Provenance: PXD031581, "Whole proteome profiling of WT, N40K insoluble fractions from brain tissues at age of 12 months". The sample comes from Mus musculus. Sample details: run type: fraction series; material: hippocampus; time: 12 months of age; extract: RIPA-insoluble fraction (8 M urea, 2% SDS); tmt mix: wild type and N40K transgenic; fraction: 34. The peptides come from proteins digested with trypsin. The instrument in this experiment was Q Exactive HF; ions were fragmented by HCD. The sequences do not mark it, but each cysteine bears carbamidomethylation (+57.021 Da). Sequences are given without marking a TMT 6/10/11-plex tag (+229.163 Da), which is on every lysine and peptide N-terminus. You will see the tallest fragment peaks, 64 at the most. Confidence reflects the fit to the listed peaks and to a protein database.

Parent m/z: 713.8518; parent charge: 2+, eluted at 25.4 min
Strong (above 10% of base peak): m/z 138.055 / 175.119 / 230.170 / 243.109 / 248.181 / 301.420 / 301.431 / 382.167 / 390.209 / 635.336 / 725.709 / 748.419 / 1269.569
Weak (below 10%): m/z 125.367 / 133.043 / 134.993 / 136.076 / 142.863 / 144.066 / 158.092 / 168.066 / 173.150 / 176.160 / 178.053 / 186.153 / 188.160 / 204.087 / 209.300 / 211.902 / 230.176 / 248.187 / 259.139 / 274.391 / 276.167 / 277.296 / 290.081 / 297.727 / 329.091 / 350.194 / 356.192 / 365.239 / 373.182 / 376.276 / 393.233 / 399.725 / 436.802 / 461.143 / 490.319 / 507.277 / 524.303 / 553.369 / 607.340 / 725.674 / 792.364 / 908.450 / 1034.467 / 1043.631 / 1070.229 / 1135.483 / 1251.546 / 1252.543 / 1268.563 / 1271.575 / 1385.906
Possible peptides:
1) YNQICENTR: 99%
Monoisotopic mass: 1425.6874 Da; Precursor mass error: +1.2 ppm; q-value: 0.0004; Protein match: Hemicentin-1 (Hmcn1, D3YXG0); Residues: 5284-5292; Neutral mass: 1425.689 Da
Fragment annotation: imm. C(cam) 133.043; imm. Y 136.076; y1-17 158.092; y1 175.119; cleaved tag 230.170; y2-17 259.139; y2 276.167; a1 365.239; y3-17 373.182; y3 390.209; b1 393.233; b2 507.277; a3 607.340; b3 635.336; b4 748.419; y6 792.364; b5 908.450; y8 1034.467